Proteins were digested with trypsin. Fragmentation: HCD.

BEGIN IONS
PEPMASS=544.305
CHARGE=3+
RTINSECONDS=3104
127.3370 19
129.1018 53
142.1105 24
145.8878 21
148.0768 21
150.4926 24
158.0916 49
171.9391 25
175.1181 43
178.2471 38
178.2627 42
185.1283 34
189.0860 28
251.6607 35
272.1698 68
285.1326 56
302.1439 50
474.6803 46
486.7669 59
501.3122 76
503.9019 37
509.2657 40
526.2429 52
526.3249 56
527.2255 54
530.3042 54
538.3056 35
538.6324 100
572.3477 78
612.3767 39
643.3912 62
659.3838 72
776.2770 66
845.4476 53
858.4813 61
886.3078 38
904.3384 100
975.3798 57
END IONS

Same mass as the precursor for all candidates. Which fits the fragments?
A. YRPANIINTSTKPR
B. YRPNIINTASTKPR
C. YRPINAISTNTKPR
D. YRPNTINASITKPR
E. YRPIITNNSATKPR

Option E. How many b and y ions match? 3 for A, 5 for B, 4 for C, 4 for D and 9 for E.

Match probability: 99%
Marked peaks:
158.0916  y1-17
175.1181  y1
272.1698  y2
486.7669  b8^2
501.3122  y4
530.3042  b4
538.3056  precursor-18^3
538.6324  precursor-17^3
572.3477  y5
643.3912  b5
659.3838  y6
858.4813  b7